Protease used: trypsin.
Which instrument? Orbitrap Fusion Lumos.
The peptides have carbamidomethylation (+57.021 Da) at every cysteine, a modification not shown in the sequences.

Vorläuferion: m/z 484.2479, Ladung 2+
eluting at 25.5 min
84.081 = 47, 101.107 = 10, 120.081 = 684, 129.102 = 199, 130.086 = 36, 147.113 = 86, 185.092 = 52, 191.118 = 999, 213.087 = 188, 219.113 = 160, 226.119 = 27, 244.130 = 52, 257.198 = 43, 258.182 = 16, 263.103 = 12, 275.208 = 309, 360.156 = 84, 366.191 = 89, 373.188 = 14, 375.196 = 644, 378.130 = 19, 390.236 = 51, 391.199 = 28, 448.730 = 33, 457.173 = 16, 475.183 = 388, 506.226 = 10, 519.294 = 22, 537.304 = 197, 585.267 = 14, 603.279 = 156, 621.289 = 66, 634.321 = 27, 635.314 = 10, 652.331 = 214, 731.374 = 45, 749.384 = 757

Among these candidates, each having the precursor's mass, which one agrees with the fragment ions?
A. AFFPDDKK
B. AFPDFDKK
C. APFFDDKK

Result: B, AFPDFDKK.

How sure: high, 99%
Assignments: 84.081 imm(K-NH3); 101.107 imm(K); 120.081 imm(F); 129.102 y1-H2O+; 130.086 y1-NH3+; 147.113 y1+; 185.092 PD-CO internal; 191.118 a2+; 213.087 PD internal; 219.113 b2+; 244.130 DK internal; 257.198 y2-H2O+; 258.182 y2-NH3+; 263.103 DF internal; 275.208 y2+; 360.156 FPD internal; 366.191 y6-H2O++; 375.196 y6++; 378.130 DFD internal; 390.236 y3+; 391.199 FDK internal; 448.730 y7++; 475.183 PDFD internal; 506.226 DFDK internal; 519.294 y4-H2O+; 537.304 y4+; 603.279 PDFDK internal; 634.321 y5-H2O+; 652.331 y5+; 731.374 y6-H2O+; 749.384 y6+